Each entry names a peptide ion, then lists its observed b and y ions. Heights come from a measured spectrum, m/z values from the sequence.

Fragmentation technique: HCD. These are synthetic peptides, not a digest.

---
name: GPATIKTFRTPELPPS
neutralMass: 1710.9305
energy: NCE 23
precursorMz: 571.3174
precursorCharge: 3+
mz: [203.10,300.16,650.36,693.39,706.90,755.42]
rel: [16,30,8,3,100,19]
assignment: ["y2","y3","b12²⁺","y12²⁺","b13²⁺","b14²⁺"]

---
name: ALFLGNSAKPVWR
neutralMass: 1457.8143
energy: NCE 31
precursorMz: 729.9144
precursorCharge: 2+
mz: [175.12,185.13,332.20,361.20,422.25,445.28,460.27,479.27,502.30,507.78,557.32,564.32,616.35,637.85,685.41,694.40,703.38,756.45,774.41,843.48,902.51,957.53,1014.55,1098.63,1127.63,1274.70,1284.71]
rel: [16,42,76,8,1,5,3,7,4,32,81,44,2,64,21,11,4,26,2,29,2,25,100,1,32,13,2]
assignment: ["y1","b2","b3","y2","y7²⁺","b4","y3","y8²⁺","b5","y9²⁺","y4","y10²⁺","b6","y11²⁺","y5","y12²⁺","b7","y6","b8","y7","b9","y8","y9","b11","y10","y11","b12"]

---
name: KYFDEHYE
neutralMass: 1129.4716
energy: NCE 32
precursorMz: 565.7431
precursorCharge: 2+
mz: [148.06,292.17,311.12,410.68,439.23,448.18,492.22,554.26,577.23,683.30,692.25,820.36,839.32,1002.38]
rel: [16,15,56,47,4,60,7,13,31,29,100,80,98,87]
assignment: ["y1","b2","y2","b6²⁺","b3","y3","b7²⁺","b4","y4","b5","y5","b6","y6","y7"]